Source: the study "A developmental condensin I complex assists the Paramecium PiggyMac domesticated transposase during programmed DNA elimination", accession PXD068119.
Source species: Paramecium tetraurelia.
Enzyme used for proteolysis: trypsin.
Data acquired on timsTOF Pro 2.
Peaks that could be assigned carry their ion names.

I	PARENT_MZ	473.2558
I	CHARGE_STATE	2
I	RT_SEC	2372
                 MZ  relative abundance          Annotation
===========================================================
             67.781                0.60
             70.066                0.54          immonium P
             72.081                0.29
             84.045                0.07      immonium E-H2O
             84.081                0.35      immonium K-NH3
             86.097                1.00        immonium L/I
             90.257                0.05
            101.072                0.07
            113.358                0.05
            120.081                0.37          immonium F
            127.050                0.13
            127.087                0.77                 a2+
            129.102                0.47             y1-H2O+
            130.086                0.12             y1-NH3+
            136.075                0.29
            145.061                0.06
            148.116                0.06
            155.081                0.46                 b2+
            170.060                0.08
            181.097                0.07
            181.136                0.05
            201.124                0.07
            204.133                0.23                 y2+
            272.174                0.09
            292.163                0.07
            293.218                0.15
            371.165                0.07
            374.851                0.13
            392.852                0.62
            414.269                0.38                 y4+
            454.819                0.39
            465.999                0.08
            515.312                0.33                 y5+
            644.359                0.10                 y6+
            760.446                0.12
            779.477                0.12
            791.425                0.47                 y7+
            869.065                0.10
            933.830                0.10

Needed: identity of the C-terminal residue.
The residue is lysine (K).

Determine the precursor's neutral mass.
Neutral mass: 944.497 Da; formula: (m/z − 1.00728) × 2.

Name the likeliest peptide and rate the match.
  GPFETPIGK [99%]

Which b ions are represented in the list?
b2.

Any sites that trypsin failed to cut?
The peptide contains none.

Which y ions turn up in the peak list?
y2, y4, y5, y6 and y7.